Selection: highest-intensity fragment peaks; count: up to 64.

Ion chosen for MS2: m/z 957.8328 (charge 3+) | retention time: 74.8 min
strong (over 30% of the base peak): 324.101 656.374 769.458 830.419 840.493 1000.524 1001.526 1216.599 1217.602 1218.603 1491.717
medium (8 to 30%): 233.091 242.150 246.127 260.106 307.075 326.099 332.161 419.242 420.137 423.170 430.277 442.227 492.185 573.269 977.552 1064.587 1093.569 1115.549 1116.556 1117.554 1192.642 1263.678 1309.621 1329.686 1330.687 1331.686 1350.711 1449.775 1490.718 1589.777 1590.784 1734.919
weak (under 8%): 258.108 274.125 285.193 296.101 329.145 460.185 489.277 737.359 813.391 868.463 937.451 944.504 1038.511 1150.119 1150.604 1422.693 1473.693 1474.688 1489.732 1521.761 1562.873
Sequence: unidentified

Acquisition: Source species: Hyphomicrobium sp. MC8b. Proteins were subjected to digestion with trypsin. Analysis was carried out on Q Exactive HF.